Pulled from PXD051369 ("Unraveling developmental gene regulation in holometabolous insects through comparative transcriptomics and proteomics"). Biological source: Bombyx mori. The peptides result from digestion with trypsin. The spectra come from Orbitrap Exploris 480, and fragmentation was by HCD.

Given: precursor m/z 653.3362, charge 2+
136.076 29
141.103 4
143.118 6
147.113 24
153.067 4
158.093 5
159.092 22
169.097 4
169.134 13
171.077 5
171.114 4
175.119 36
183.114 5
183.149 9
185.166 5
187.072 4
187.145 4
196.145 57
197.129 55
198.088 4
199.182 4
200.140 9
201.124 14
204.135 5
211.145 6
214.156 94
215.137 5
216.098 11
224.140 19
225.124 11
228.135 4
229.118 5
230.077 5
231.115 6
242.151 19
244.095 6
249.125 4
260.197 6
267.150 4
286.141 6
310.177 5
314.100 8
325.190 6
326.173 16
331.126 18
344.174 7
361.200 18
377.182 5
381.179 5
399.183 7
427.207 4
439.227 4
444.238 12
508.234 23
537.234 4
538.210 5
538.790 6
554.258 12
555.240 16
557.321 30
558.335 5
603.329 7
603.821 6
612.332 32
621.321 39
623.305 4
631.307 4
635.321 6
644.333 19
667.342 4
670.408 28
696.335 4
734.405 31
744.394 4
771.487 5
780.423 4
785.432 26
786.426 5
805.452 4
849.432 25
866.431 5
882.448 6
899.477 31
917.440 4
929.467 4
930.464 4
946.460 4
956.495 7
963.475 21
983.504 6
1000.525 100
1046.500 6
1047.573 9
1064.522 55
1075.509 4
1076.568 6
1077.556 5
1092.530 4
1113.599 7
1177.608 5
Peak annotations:
y1: 175.119
y2: 361.200
y3: 508.234
y4: 621.321
y5: 734.405
y6: 849.432
y7: 963.475
y8: 1064.522
y9: 1177.608
b2: 242.151
y1-NH3: 158.093
y2-NH3: 344.174
y3-CH4SO: 444.238
y4-CH4SO: 557.321
y5-CH4SO: 670.408
y6-CH4SO: 785.432
y7-CH4SO: 899.477
y8-CH4SO: 1000.525
b2-H2O: 224.140
b2-NH3: 225.124
b3-H2O: 325.190
b3-NH3: 326.173
b4-H2O: 439.227
b5-H2O: 554.258
b5-NH3: 555.240
b6-H2O: 667.342
b7-H2O: 780.423
a2: 214.156
parent-H2O++: 644.333
internal TND: 331.126
imm. W: 159.092
Rank 1: QITNDILM[Oxidation]WR (confident)
Modified residues: oxidation on M8; Calculated mass: 1304.6547 Da; Precursor error: +2.4 ppm; Explained intensity: 58%; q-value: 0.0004; Precursor neutral mass: 1304.658 Da; Order taken from the database: none